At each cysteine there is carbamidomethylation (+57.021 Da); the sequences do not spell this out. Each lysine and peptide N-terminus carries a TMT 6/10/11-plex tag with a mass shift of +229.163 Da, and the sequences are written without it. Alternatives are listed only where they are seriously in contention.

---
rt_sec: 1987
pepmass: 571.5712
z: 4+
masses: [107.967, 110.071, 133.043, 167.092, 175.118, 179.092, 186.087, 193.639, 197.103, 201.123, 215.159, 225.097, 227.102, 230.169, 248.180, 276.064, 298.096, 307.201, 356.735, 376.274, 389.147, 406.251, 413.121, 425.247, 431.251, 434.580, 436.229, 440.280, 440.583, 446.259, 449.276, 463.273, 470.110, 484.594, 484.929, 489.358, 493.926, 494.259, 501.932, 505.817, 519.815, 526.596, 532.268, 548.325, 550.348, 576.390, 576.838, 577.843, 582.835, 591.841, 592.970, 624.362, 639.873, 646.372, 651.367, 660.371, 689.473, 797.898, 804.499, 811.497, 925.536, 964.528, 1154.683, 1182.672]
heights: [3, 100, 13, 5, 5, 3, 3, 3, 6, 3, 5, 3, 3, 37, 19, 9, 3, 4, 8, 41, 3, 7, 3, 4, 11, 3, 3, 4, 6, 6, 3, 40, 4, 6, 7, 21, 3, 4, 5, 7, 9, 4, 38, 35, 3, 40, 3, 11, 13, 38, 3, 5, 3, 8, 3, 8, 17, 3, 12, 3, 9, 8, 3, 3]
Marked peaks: 376.27: y1 | 489.36: y2 | 576.39: y3 | 689.47: y4 | 804.50: y5 | 964.53: y6 | 193.64: b1(2+) | 811.50: b6 | 406.25: b6(2+) | 925.54: b7 | 463.27: b7(2+) | 519.82: b8(2+) | 548.33: b9(2+) | 1182.67: b10 | 591.84: b10(2+) | 660.37: b11(2+) | 440.58: b11(3+) | 493.93: b12(3+) | 797.90: b13(2+) | 532.27: b13(3+) | 440.28: b2-NH3 | 624.36: b4-NH3 | 582.84: b10-H2O(2+) | 651.37: b11-H2O(2+) | 1154.68: a10 | 186.09: internal-AN | 197.10: internal-SH-CO | 201.12: internal-LS | 225.10: internal-SH | 276.06: internal-CD | 298.10: internal-HC | 389.15: internal-CDL | 413.12: internal-HCD | 110.07: imm. H | 133.04: imm. C(cam) | 230.17: whole tag | 494.26: b12(3+) iso1
First choice: RAPSVANIGSHCDLSLK
Est. probability: 0.99
Precursor error: -0.6 ppm
Explained intensity: 79%
Bonds covered: 12 of 16
Observed mass: 2282.256 Da

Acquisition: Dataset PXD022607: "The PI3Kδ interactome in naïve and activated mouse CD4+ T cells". Species: Mus musculus. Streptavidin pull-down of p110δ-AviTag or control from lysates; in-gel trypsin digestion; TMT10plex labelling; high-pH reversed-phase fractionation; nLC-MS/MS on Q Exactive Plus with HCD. Conditions of this sample: material: CD4+ T cell blasts; extract: streptavidin affinity purification; mixed: p110δ-AviTag vs control pull-down, unstimulated vs TCR-stimulated. Protease for the digest: trypsin. Mass spectrometer: Q Exactive Plus. Fragmentation method: HCD.